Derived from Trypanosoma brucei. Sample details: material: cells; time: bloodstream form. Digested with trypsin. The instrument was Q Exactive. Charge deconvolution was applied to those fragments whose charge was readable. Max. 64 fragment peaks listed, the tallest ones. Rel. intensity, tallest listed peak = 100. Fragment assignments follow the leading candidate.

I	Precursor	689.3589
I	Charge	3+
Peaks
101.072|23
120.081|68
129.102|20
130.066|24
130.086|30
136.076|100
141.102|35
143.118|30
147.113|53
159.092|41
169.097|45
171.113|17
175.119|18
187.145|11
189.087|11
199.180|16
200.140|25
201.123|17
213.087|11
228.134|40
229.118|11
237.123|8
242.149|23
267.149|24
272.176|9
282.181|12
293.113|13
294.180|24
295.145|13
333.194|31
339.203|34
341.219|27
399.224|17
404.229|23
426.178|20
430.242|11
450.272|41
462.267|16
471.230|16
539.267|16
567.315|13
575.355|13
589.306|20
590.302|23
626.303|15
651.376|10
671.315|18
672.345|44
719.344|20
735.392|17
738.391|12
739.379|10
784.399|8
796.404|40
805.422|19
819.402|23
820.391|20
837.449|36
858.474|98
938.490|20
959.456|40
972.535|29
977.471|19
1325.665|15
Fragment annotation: 120.081 [imm F], 129.102 [y1-H2O], 130.086 [y1-NH3], 136.076 [imm Y], 141.102 [a2], 147.113 [y1], 169.097 [b2], 242.149 [AIG internal], 282.181 [PAI internal], 294.180 [y2], 339.203 [PAIG internal], 399.224 [IGID internal], 450.272 [b5], 471.230 [y8-H2O++], 567.315 [PAIGID internal], 796.404 [y7], 959.456 [y8]
Possible identities:
* PAPAIGIDLGTTYSC(cam)VGVFK - 0.90
Formula: C94H148N22O28S
Theoretical neutral mass: 2065.0554 Da
Precursor error: -0.3 ppm
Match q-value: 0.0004
Taxon: Trypanosoma brucei